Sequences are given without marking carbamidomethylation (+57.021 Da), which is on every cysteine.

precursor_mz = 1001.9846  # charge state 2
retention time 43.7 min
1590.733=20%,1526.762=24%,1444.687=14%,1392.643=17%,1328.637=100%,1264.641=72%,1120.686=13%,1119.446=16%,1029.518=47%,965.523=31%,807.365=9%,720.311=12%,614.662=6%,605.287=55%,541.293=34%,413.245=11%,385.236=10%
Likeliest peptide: ELAVFDPSDPVLDPM[Oxidation]WR (55%) or ELAVFDPSDPVLDPMW[Oxidation]R (25%) or ELAVFDPSDPVLDP[Oxidation]MWR (5%)
Taxon: Arabidopsis thaliana; Measured neutral mass: 2001.955 Da
Annotation for the first candidate: 605.287 is y4, 720.311 is y5, 1029.518 is y8, 1328.637 is y11, 1590.733 is y13, 413.245 is b4, 541.293 is y4-CH4SO, 965.523 is y8-CH4SO, 1264.641 is y11-CH4SO

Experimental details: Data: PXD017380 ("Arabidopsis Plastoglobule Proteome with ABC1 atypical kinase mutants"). Sample source (organism): Arabidopsis thaliana. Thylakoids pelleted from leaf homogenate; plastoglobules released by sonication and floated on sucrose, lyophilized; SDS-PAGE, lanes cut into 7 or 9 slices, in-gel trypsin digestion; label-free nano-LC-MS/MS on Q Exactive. Recorded for this sample: strain: Col-0; time: 2.5 weeks growth; medium: soil, 16 hour photoperiod. Proteolysis was carried out with trypsin. MS instrument: Q Exactive.